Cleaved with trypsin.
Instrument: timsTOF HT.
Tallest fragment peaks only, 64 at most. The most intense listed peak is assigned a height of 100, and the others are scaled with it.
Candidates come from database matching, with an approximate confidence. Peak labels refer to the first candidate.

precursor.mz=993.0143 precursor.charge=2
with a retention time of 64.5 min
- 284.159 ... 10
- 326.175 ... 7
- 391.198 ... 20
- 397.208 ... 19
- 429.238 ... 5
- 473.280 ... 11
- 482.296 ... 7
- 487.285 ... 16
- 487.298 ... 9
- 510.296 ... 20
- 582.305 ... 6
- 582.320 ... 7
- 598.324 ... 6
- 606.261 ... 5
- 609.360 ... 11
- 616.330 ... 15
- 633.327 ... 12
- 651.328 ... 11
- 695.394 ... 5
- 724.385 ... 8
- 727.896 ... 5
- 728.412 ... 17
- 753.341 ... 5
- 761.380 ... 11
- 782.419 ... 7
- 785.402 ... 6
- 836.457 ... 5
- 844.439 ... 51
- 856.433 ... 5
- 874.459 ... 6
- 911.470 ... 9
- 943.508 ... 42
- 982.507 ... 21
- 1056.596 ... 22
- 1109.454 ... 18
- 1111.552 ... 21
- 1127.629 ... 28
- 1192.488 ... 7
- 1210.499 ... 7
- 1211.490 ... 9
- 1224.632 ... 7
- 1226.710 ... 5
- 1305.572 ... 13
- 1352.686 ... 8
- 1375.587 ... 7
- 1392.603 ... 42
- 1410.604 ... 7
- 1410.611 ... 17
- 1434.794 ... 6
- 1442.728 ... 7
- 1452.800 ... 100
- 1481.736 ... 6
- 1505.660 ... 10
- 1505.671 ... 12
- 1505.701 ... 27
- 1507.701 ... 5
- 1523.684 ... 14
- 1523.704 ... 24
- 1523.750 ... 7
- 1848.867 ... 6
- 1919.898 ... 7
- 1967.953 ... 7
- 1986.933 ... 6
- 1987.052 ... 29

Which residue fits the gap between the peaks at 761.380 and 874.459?
The spacing of 113.079 matches leucine or isoleucine (L/I), whose residue mass is 113.084.

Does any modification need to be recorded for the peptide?
No modification to report.

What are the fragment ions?
y4 582.305, y5 +I 695.394, y6 +S 782.419, y7 +E 911.470, y8 +A 982.507, y9 +E 1111.552, y10 +L 1224.632, y11 +Q 1352.686, y12 +E 1481.736, b3 +LNY 391.198, b5 +LE 633.327, b6 +Q 761.380, b7 +L 874.459

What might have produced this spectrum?
LNYLEQLEAESIYIMR 99%